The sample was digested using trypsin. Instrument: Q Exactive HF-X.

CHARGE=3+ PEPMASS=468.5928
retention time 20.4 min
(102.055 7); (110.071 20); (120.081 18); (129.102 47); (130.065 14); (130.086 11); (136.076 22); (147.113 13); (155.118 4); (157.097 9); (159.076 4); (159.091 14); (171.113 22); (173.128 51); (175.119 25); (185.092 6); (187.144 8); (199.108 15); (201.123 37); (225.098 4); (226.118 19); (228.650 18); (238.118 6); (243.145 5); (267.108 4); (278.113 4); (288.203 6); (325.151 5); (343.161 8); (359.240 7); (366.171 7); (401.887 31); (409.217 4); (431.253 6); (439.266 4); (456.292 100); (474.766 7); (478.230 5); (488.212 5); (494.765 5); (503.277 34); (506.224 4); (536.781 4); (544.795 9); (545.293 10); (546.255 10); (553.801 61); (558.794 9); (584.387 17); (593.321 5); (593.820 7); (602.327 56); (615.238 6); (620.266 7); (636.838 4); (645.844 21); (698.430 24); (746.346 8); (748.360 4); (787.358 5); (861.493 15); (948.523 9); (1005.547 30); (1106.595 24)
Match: ISPTGSYNKPALR
How sure: 99%
Chemical formula: C62H102N18O19
Theoretical neutral mass: 1402.7569 Da
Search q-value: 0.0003
Neutral mass: 1402.757 Da
Marked peaks:
136.076 → imm(Y)
157.097 → int. SP-CO
159.076 → int. TG
171.113 → int. PT-CO
173.128 → a2
175.119 → y1
185.092 → int. SP
199.108 → int. PT
201.123 → b2
228.650 → y4^2+
243.145 → int. NK
278.113 → int. YN
288.203 → y2
343.161 → int. SPTG
359.240 → y3
401.887 → y11^3+
431.253 → y7^2+
439.266 → y4-NH3
456.292 → y4
474.766 → y8^2+
494.765 → y9-NH3^2+
503.277 → y9^2+
506.224 → int. PTGSY
544.795 → y10-H2O^2+
545.293 → y10-NH3^2+
553.801 → y10^2+
584.387 → y5
593.321 → y11-H2O^2+
593.820 → y11-NH3^2+
602.327 → y11^2+
620.266 → int. PTGSYN
636.838 → y12-H2O^2+
645.844 → y12^2+
698.430 → y6
861.493 → y7
948.523 → y8
1005.547 → y9
1106.595 → y10